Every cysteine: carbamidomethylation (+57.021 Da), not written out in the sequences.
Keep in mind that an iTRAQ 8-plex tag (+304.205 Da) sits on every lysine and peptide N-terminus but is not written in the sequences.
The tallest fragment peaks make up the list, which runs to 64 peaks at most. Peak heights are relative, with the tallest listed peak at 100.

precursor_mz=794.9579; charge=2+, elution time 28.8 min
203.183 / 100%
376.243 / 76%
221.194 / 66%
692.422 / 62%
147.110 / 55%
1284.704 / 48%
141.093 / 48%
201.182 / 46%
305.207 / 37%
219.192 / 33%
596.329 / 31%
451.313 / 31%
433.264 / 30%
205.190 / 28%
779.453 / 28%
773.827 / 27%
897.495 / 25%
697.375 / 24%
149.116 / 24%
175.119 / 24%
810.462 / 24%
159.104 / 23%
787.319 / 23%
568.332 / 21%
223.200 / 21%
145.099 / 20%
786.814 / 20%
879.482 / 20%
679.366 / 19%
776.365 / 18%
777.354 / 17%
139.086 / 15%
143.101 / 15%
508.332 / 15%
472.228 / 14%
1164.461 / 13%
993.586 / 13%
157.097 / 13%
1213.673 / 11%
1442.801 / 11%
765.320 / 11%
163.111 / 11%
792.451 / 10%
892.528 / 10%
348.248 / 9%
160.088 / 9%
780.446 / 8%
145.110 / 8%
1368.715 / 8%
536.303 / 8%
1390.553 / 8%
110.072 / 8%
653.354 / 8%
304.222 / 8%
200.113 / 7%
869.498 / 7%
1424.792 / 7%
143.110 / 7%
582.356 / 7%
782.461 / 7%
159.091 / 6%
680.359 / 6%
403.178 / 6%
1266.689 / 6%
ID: AGYTLSPSGK, 99%
Modifications: only the fixed ones
Molecular formula: C57[13C]14H117N17[15N]2O21
Backbone bonds with an ion: 8 of 9
Protein match: Putative fibrillin-2-like (C7M84_002386, A0A3R7PW33)
Residues: 575-584
Species: Penaeus vannamei
Neutral mass: 1587.901 Da
Residues the ladder does not order: P7-S8
Fragment annotation: 305.207 -> cleaved tag | 348.248 -> a1 | 376.243 -> b1 | 433.264 -> b2 | 451.313 -> y1 | 508.332 -> y2 | 568.332 -> a3 | 596.329 -> b3 | 679.366 -> b4-H2O | 692.422 -> y4 | 697.375 -> b4 | 779.453 -> y5 | 782.461 -> a5 | 792.451 -> b5-H2O | 810.462 -> b5 | 869.498 -> a6 | 879.482 -> b6-H2O | 892.528 -> y6 | 897.495 -> b6 | 993.586 -> y7 | 1213.673 -> y9

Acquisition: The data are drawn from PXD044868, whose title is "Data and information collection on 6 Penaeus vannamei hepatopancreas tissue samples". The biological source of the sample is Penaeus vannamei. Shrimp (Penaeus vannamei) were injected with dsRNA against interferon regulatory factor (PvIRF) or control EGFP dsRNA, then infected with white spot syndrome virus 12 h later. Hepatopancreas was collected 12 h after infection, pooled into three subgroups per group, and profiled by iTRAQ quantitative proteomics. Experimental condition: material: hepatopancreas; treatment: white spot syndrome virus infection; time: 12 h post infection. Protein cleavage by trypsin. Note that the instrument was Q Exactive HF.